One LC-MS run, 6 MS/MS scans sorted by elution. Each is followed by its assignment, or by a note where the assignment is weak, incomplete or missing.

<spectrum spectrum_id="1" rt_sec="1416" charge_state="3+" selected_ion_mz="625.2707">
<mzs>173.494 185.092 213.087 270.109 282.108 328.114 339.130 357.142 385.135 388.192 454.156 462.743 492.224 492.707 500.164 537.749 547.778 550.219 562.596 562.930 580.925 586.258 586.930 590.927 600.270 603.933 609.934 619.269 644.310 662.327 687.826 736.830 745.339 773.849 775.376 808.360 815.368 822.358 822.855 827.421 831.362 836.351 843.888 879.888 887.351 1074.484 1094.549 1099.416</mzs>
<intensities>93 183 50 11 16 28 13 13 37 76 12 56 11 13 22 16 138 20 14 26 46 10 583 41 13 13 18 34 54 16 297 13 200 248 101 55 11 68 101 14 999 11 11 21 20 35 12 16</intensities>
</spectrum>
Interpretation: not identified

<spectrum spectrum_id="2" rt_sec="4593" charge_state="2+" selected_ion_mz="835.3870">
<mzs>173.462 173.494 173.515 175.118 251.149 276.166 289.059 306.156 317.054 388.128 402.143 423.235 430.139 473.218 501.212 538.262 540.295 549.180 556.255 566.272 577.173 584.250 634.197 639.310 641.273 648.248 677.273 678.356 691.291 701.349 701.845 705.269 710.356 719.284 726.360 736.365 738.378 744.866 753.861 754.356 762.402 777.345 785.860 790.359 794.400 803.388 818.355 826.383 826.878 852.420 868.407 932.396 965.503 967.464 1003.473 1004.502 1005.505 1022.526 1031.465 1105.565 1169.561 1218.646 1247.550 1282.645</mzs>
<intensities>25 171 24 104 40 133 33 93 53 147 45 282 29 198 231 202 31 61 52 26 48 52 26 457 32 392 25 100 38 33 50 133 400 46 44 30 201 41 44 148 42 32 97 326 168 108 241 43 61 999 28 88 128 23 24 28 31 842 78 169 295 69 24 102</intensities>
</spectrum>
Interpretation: unassigned

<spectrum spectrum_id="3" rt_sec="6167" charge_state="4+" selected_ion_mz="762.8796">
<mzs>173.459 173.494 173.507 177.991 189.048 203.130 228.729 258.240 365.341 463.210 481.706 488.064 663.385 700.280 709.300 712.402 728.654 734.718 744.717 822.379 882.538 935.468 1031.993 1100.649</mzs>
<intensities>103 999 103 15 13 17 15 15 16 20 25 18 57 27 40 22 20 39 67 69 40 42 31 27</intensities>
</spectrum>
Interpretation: VLYDAEISQIHQSVTDTNVILSMDNSR (prob. 0.60)
Peaks accounted for: y6 709.300 | y7 822.379 | y8 935.468

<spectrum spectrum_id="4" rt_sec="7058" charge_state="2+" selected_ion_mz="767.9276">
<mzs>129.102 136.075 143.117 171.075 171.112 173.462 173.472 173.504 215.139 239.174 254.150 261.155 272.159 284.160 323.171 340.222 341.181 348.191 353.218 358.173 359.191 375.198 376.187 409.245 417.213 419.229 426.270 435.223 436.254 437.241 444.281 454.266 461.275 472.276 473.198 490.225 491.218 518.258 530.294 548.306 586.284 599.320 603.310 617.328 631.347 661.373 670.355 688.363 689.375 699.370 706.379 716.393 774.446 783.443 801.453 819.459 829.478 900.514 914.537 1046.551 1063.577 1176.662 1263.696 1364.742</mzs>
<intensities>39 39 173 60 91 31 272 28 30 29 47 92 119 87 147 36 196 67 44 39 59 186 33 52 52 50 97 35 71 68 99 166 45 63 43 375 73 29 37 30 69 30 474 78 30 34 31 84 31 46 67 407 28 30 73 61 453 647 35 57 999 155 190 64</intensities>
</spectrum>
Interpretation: EKTLPFQSLESKK (prob. 0.35)
Peaks accounted for: y1-H2O 129.102 | b3-H2O 341.181 | b3 359.191 | a4 444.281 | b4-H2O 454.266 | b4 472.276 | b6-NH3 699.370 | b6 716.393 | y7-H2O 801.453 | y7 819.459 | y9-NH3 1046.551 | y9 1063.577 | y10 1176.662

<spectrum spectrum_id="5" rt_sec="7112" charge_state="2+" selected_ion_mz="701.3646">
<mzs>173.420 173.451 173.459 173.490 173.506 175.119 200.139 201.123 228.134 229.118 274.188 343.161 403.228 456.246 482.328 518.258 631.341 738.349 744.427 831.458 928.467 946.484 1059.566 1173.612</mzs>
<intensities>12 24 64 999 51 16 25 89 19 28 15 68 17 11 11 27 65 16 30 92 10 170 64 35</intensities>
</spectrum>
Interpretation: DLNLDSIIDEVR (prob. 0.98)
Peaks accounted for: y1 175.119 | a2 201.123 | b2 229.118 | y2 274.188 | b3 343.161 | y3 403.228 | b4 456.246 | y4 518.258 | y5 631.341 | y6 744.427 | y7 831.458 | y8-H2O 928.467 | y8 946.484 | y9 1059.566 | y10 1173.612

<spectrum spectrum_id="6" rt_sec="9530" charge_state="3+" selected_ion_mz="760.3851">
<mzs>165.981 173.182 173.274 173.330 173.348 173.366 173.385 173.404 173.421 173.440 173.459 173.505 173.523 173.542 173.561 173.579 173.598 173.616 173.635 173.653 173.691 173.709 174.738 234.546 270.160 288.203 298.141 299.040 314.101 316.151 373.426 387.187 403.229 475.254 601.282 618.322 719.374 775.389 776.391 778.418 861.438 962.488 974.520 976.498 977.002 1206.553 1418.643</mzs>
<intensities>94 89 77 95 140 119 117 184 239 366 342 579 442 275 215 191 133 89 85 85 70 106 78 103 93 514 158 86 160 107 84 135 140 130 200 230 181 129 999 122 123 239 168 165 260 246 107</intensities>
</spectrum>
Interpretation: none found

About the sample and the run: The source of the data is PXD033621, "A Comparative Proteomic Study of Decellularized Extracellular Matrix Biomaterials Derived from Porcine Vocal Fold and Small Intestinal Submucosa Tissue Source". Sample origin: Sus scrofa. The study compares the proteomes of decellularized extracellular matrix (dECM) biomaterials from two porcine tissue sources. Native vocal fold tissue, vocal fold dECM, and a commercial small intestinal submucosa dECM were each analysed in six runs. Conditions of this sample: material: small intestinal submucosa; treatment: decellularized (commercial). Protein cleavage by trypsin. Data were collected on Orbitrap Fusion.